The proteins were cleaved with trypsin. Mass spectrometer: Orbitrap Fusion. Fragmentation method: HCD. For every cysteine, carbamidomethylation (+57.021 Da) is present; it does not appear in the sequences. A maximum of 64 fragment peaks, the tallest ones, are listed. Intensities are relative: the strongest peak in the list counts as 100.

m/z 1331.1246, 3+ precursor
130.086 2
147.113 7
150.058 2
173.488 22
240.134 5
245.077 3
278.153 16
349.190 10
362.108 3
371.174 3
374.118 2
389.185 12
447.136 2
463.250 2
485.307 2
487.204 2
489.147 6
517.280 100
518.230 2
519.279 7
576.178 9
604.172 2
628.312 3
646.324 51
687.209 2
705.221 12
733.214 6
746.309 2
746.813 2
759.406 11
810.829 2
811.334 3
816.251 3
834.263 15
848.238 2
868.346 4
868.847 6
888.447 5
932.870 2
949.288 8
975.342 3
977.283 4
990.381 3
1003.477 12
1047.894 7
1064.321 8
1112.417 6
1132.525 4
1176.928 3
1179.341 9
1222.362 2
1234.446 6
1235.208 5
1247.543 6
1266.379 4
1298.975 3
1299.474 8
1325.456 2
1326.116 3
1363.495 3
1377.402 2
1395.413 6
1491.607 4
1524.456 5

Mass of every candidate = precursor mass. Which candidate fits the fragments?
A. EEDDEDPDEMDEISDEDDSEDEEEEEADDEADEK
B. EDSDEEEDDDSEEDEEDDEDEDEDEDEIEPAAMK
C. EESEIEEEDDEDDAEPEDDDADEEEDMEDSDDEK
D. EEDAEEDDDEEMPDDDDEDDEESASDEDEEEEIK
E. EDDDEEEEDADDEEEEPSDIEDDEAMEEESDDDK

B.

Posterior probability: 0.99
Assignments: y1 = 147.113, y2 = 278.153, y3 = 349.190, y5 = 517.280, y6 = 646.324, y7 = 759.406, y8 = 888.447, y9 = 1003.477, y10 = 1132.525, y11 = 1247.543, y13 = 1491.607, y13^2 = 746.309, y14^2 = 810.829, y15^2 = 868.346, y16^2 = 932.870, y17^2 = 990.381, y18^2 = 1047.894, y19^2 = 1112.417, y20^2 = 1176.928, y21^2 = 1234.446, y22^2 = 1298.975, y23^2 = 1363.495, b2 = 245.077, b4 = 447.136, b5 = 576.178, b6 = 705.221, b7 = 834.263, b8 = 949.288, b9 = 1064.321, b10 = 1179.341, b11 = 1266.379, b12 = 1395.413, b13 = 1524.456, y1-NH3 = 130.086, y6-H2O = 628.312, b6-H2O = 687.209, b7-H2O = 816.251, b12-H2O = 1377.402, p-NH3^3 = 1325.456, internal PAA = 240.134, internal PAAM = 371.174, internal DEE = 374.118, internal EDEI = 487.204, internal EEDD = 489.147, y13^2 isotope = 746.813, y14^2 isotope = 811.334, y15^2 isotope = 868.847, y22^2 isotope = 1299.474